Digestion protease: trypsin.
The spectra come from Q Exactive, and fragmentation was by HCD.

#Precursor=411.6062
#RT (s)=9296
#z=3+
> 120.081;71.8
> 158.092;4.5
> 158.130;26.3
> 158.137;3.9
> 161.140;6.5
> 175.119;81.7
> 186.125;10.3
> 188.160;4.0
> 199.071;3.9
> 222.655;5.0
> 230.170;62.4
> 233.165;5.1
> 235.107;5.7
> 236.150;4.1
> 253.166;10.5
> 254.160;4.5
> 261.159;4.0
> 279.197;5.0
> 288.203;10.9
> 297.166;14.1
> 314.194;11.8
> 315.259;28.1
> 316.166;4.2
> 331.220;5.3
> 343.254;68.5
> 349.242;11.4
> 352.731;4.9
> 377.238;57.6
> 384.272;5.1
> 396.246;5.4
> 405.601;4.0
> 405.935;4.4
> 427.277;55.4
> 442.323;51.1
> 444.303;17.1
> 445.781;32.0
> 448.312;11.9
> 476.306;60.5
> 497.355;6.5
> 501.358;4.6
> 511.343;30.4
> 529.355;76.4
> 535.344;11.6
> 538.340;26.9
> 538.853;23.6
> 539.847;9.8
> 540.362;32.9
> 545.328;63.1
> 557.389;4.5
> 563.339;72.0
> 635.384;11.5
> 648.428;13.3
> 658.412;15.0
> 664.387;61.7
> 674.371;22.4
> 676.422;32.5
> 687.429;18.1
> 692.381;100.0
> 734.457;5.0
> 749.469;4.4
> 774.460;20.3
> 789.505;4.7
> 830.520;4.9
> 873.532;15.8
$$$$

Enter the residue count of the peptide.
The peptide is 8 residues long.

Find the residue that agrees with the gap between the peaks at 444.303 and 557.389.
Measured gap 113.086 versus residue mass 113.084: a match to leucine or isoleucine (L/I).

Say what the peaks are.
- immonium F, 120.081
- y1-NH3, 158.092
- y1, 175.119
- y3++, 222.655
- tag ion, 230.170
- internal-FL-CO, 233.165
- internal-SF, 235.107
- internal-FL, 261.159
- y4++, 279.197
- y2-NH3, 314.194
- a1, 315.259
- y2, 331.220
- b1, 343.254
- y5++, 352.731
- y6++, 396.246
- precursor-H2O+++, 405.601
- precursor-H2O+++ isotope, 405.935
- y3-NH3, 427.277
- b2, 442.323
- y3, 444.303
- y7++, 445.781
- a3, 501.358
- b3-H2O, 511.343
- b3, 529.355
- y4-NH3, 540.362
- y4, 557.389
- a4, 648.428
- b4-H2O, 658.412
- b4, 676.422
- y5-NH3, 687.429
- y6-NH3, 774.460
- b5, 789.505
- y7-NH3, 873.532

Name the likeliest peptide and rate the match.
[TMT6plex]-IVSFLLRR
How sure: confident

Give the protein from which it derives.
Ankyrin repeat domain-containing protein 22 (ANKRD22, Q5VYY1), residues 55 to 62.

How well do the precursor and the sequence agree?
Compared with the calculated m/z (411.6062), the error amounts to 0.0 ppm.

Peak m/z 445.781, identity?
The peak at m/z 445.781 is y7++: the last 7 residues (VSFLLRR), charge 2+.

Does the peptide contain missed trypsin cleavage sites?
1 skipped, after R7.